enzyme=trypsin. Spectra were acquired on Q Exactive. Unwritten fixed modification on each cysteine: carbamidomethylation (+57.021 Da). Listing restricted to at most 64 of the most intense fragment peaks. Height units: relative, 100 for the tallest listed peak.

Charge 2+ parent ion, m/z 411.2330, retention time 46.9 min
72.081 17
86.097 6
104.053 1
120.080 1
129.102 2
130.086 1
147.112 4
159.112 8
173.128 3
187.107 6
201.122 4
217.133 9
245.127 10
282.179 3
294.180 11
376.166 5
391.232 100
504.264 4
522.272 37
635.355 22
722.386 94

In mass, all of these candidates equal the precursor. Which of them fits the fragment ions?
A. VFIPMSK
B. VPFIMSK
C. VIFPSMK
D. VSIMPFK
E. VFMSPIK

Answer: D

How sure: 99%
Assignments: 147.112 (y_1), 294.180 (y_2), 391.232 (y_3), 522.272 (y_4), 635.355 (y_5), 722.386 (y_6), 187.107 (b_2), 129.102 (y_1-H2O), 130.086 (y_1-NH3), 504.264 (y_4-H2O), 282.179 (b_3-H2O), 159.112 (a_2), 173.128 (SI-CO internal), 201.122 (SI internal), 217.133 (PF-CO internal), 245.127 (PF internal), 376.166 (MPF internal), 72.081 (immonium V), 86.097 (immonium L/I), 104.053 (immonium M), 120.080 (immonium F)